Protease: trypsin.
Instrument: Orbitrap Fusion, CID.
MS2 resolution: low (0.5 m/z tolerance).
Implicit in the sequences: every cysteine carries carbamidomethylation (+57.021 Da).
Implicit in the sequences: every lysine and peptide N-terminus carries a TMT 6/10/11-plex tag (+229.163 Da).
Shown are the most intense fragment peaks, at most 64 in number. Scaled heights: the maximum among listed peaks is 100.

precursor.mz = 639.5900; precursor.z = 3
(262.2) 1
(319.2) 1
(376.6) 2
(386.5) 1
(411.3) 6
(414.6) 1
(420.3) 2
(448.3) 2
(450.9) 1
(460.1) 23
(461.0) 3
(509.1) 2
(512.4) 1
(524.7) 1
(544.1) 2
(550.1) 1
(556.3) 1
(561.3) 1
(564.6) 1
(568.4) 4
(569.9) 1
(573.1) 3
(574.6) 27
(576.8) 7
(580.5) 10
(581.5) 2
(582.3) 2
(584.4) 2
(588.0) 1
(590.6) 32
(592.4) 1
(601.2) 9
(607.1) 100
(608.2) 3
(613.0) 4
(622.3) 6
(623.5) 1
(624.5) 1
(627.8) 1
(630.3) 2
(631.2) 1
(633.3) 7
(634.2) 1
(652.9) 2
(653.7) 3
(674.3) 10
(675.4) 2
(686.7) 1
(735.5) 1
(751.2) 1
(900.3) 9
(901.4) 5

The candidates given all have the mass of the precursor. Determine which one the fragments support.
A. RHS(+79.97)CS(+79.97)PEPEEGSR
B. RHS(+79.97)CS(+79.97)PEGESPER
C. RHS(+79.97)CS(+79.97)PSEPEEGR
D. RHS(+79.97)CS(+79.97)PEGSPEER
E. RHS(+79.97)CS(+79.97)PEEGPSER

A = RHS(+79.97)CS(+79.97)PEPEEGSR.

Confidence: 99%
Peak identities: 460.1: b5-H3PO4++, 573.1: b7-H3PO4++, 607.1: prec-H3PO4+++, 674.3: y6, 675.4: y6 isotope, 900.3: y8, 901.4: y8 isotope